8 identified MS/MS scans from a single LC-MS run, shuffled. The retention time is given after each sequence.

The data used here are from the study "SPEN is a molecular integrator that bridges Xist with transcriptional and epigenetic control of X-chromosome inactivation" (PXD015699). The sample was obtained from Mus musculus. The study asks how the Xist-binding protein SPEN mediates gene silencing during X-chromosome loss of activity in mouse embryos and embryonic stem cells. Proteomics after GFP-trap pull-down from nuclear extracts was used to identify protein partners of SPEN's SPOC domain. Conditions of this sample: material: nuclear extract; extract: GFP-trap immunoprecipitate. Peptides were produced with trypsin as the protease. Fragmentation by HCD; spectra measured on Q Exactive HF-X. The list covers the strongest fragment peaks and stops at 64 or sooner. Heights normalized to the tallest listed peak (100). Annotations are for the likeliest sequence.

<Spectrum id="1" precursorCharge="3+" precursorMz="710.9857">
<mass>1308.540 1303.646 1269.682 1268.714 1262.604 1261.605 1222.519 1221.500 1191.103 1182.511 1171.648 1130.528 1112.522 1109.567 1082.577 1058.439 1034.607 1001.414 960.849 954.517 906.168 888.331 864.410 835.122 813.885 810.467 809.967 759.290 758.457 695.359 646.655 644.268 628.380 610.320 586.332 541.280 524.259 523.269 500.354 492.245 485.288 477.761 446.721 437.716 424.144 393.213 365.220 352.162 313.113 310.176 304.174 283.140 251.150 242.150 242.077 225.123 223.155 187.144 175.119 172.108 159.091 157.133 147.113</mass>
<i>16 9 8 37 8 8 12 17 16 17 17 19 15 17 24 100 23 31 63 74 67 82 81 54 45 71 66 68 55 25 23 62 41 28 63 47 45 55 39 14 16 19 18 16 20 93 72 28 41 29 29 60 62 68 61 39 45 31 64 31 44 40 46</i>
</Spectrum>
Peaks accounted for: 147.113 = y1, 283.140 = int. PGQ, 310.176 = y2, 393.213 = b4-17, 523.269 = b5-18, 524.259 = b5-17, 541.280 = b5, 644.268 = y6, 695.359 = b7, 759.290 = y7, 888.331 = y8, 1001.414 = y9, 1058.439 = y10, 1112.522 = b11-18, 1130.528 = b11, 1221.500 = y11, 1308.540 = y12
Peptide candidates:
#1 QPAIMPGQSYGLEDGSCSYK (firm)
Retention time: 61.0 min

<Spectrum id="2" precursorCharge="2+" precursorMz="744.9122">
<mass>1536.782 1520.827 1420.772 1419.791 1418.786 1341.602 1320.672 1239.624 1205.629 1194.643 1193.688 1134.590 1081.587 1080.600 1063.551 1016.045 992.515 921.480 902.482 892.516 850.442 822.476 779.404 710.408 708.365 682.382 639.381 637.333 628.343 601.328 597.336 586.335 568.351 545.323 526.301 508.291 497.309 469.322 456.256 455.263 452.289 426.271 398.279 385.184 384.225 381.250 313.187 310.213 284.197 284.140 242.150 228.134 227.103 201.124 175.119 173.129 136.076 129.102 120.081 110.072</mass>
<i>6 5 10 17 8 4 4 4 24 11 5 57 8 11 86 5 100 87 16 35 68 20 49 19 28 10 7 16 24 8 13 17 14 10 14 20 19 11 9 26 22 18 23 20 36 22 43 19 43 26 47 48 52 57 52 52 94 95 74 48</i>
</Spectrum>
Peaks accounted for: 136.076 = Imm-Y, 175.119 = y1, 242.150 = int. GLA, 284.197 = b3, 313.187 = int. GLAA, 398.279 = a5, 426.271 = b5, 497.309 = b6, 508.291 = y4, 568.351 = b7, 637.333 = y5, 639.381 = b8, 708.365 = y6, 779.404 = y7, 850.442 = y8, 921.480 = y9, 992.515 = y10, 1063.551 = y11, 1134.590 = y12, 1205.629 = y13
Peptide candidates:
#1 LGLAAAAAAAAELYGR (firm)
Retention time: 80.9 min

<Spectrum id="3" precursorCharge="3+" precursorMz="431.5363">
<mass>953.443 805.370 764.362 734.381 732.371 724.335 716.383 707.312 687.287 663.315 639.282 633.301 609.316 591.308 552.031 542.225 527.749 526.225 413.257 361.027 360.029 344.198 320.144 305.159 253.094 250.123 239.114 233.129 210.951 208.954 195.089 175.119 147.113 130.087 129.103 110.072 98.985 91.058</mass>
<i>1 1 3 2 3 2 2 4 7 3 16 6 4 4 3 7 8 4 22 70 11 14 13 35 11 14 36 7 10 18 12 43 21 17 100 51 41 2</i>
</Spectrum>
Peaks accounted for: 110.072 = Imm-H, 129.103 = y1-18, 130.087 = y1-17, 147.113 = y1, 239.114 = b2, 250.123 = y2, 320.144 = y5^2, 526.225 = b5, 527.749 = y9^2, 542.225 = y4, 639.282 = y5, 953.443 = y8
Peptide candidates:
#1 THTGEKPYECK (firm)
Retention time: 17.1 min

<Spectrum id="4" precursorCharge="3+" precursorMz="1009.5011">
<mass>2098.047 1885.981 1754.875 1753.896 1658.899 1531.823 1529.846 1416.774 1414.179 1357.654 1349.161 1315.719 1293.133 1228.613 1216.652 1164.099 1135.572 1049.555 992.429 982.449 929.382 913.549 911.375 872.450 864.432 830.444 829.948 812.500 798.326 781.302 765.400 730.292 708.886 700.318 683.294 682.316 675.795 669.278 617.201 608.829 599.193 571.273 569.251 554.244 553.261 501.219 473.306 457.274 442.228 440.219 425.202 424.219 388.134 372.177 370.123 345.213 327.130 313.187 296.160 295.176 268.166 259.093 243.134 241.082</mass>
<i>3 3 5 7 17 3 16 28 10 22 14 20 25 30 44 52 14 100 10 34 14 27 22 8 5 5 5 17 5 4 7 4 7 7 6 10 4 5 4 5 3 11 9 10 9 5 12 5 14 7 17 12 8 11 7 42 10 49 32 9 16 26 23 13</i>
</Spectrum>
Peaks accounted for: 241.082 = int. EE-18, 243.134 = int. IE, 259.093 = int. EE, 295.176 = b3-18, 296.160 = b3-17, 313.187 = b3, 327.130 = int. PDN, 345.213 = y3, 370.123 = int. EEE-18, 372.177 = int. IEE, 388.134 = int. EEE, 424.219 = b4-18, 425.202 = b4-17, 442.228 = b4, 457.274 = y8^2, 473.306 = y4, 501.219 = int. IEEE, 553.261 = b5-18, 554.244 = b5-17, 571.273 = b5, 608.829 = y11^2, 682.316 = b6-18, 683.294 = b6-17, 700.318 = b6, 708.886 = y13^2, 812.500 = y7, 829.948 = y15^2, 830.444 = y15^2 isotope, 911.375 = b9-18, 913.549 = y8, 929.382 = b9, 1049.555 = y19^2, 1135.572 = y21^2, 1164.099 = y22^2, 1216.652 = y11, 1228.613 = y23^2, 1293.133 = y24^2, 1315.719 = y12, 1349.161 = y25-17^2, 1357.654 = y25^2, 1414.179 = y26^2, 1416.774 = y13, 1529.846 = y14, 1658.899 = y15
Peptide candidates:
#1 QAIEEEGGDPDNIELTVSTDTPNKKPTK (firm)
Retention time: 46.8 min

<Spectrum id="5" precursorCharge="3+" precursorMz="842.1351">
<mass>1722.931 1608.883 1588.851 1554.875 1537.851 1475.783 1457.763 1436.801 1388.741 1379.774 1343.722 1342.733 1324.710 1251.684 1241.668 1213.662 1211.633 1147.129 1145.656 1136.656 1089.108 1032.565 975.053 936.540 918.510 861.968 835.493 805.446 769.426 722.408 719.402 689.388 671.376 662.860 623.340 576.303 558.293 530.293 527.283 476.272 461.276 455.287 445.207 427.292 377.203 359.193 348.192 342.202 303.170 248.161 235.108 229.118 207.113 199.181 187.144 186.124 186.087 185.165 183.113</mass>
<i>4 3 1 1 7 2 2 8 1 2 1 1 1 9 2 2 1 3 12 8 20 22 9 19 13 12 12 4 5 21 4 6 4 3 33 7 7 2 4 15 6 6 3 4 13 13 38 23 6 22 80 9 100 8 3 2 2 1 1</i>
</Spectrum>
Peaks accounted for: 186.087 = int. NA, 186.124 = int. GK, 207.113 = a2, 229.118 = int. LD, 235.108 = b2, 248.161 = y2, 303.170 = y5-18^2, 342.202 = int. LLD, 348.192 = b3, 359.193 = y3-18, 377.203 = y3, 427.292 = int. LTLV, 455.287 = int. LLDL, 461.276 = b4, 476.272 = y4, 558.293 = b5-18, 576.303 = b5, 623.340 = y5, 671.376 = b6-18, 689.388 = b6, 722.408 = y6, 769.426 = y14^2, 835.493 = y7, 861.968 = y16^2, 918.510 = y17^2, 936.540 = y8, 975.053 = y18^2, 1032.565 = y19^2, 1089.108 = y20^2, 1136.656 = y10, 1145.656 = y21^2, 1251.684 = y11, 1379.774 = y12, 1388.741 = b13, 1436.801 = y13, 1457.763 = b14-18, 1475.783 = b14, 1537.851 = y14, 1588.851 = b15, 1608.883 = y15, 1722.931 = y16
Peptide candidates:
#1 SFLLDLLNATGKDSLTLVFVETK (firm)
Retention time: 105.8 min

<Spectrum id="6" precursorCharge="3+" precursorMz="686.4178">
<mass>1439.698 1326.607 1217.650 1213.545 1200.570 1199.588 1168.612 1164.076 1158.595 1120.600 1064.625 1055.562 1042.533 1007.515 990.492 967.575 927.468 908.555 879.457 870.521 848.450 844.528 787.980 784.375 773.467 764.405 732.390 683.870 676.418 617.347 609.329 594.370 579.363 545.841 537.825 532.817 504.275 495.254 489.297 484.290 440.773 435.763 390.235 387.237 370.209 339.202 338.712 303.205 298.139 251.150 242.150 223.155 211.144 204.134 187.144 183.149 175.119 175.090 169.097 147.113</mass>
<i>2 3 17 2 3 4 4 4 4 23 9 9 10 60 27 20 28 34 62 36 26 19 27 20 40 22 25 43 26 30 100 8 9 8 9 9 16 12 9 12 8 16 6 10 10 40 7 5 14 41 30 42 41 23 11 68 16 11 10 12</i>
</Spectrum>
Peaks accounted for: 175.119 = y1, 242.150 = b2, 338.712 = y6^2, 370.209 = b3, 387.237 = y7^2, 435.763 = y8^2, 440.773 = b8^2, 484.290 = y9^2, 532.817 = y10^2, 545.841 = b10^2, 579.363 = y5, 594.370 = b11^2, 676.418 = y6, 773.467 = y7, 787.980 = y15^2, 844.528 = y16^2, 870.521 = y8, 908.555 = y17^2, 967.575 = y9, 1064.625 = y10
Peptide candidates:
#1 LQQLALGRLPPPPPPPLPR (firm)
Probably co-isolated: GVPLQFDINSVGK (2+, m/z 687.38): 147.113 = y1, 204.134 = y2, 303.205 = y3, 390.235 = y4, 504.275 = y5, 732.390 = y7, 879.457 = y8, 1007.515 = y9, 1120.600 = y10, 1217.650 = y11
Retention time: 68.4 min

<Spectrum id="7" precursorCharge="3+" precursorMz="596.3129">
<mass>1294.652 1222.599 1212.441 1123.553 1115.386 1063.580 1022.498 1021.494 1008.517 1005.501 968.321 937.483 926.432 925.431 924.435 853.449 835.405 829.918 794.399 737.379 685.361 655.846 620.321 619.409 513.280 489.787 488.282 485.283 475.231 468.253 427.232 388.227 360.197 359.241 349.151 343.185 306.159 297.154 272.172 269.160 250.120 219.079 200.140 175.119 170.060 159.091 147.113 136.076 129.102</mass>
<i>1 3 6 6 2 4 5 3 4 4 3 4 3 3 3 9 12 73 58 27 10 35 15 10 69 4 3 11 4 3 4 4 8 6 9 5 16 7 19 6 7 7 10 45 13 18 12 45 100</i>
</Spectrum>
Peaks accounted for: 136.076 = Imm-Y, 175.119 = y1, 200.140 = b2, 297.154 = b3-17, 349.151 = int. ANY, 359.241 = y3, 488.282 = y4, 513.280 = y8^2, 655.846 = y11^2, 737.379 = y12^2, 794.399 = y13^2, 829.918 = y14^2, 937.483 = y7-17, 1008.517 = y8-17, 1123.553 = y9-17
Peptide candidates:
#1 KANYAVDAYFREALR (firm)
Retention time: 51.6 min

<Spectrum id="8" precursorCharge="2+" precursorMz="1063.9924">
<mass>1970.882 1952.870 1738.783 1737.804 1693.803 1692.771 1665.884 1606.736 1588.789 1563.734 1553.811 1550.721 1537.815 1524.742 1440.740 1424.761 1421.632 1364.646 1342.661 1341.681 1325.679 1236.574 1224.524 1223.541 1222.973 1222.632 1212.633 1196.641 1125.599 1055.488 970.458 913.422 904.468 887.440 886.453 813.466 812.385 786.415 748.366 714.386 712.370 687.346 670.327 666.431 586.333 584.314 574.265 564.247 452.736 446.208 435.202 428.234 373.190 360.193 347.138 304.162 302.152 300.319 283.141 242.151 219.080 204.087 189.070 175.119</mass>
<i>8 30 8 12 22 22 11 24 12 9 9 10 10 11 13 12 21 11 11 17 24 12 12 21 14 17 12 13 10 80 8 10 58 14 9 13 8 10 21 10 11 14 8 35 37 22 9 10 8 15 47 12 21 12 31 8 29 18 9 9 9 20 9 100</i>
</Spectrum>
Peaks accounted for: 175.119 = y1, 189.070 = b2, 242.151 = int. GLA, 302.152 = b3, 304.162 = y2, 373.190 = b4, 435.202 = y3, 564.247 = y4, 748.366 = y6, 812.385 = y16^2, 886.453 = y7-18, 887.440 = y7-17, 904.468 = y7, 913.422 = y18^2, 1055.488 = precursor-17^2, 1236.574 = y10-17, 1364.646 = y12-17, 1421.632 = y13-17, 1563.734 = b17, 1606.736 = y16-17, 1692.771 = b18, 1952.870 = b20
Peptide candidates:
#1 MGLAMGGAGGASFDRAIEMER (firm)
Retention time: 63.7 min